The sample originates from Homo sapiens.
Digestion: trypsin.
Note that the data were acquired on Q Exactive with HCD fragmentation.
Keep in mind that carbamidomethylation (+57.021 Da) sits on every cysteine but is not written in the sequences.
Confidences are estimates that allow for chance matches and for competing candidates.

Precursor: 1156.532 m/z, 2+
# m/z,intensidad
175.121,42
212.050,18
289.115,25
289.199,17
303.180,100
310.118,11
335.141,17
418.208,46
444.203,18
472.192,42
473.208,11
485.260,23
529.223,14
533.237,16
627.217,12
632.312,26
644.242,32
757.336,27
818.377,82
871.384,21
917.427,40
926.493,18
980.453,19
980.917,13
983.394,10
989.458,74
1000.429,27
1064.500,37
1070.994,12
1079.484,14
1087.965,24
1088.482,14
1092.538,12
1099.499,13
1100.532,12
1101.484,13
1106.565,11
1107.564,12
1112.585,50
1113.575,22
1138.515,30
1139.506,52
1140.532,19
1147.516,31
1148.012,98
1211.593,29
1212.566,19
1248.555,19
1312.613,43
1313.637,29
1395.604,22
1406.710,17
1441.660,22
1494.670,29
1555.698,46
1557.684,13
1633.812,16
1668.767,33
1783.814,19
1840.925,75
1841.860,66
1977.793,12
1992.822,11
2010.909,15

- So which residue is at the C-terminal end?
  R (arginine).

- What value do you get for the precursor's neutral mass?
  The value is 2311.049 Da, the product of (m/z − 1.00728) and 2.

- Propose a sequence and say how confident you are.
    NGYHGDLNETFFVGEVDDGAR - 0.99

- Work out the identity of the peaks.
  y3 at 303.180; precursor-NH3++ at 1148.012; y8 at 818.377; y18++ at 989.458; y14 at 1555.698; y4 at 418.208; y12 at 1312.613; y1 at 175.121; b4 at 472.192; y9 at 917.427; y10 at 1064.500; y15 at 1668.767; b6 at 644.242; precursor-H2O++ at 1147.516; y11 at 1211.593; b13 at 1494.670; b9 at 1000.429; b7 at 757.336; y6 at 632.312; y13 at 1441.660; b12 at 1395.604; b8 at 871.384; y16 at 1783.814; y18-H2O++ at 980.453; b11 at 1248.555; a4 at 444.203; b3 at 335.141; y5 at 533.237; b5 at 529.223; y20++ at 1099.499; b10 at 1101.484; y19++ at 1070.994; b6-NH3 at 627.217; b18-NH3 at 1992.822; int HGD at 310.118; b9-NH3 at 983.394

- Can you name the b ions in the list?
  b3, b4, b5, b6, b7, b8, b9, b10, b11, b12 and b13.

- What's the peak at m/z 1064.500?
  At m/z 1064.500: y10, corresponding to the last 10 residues (FVGEVDDGAR), charge 1+.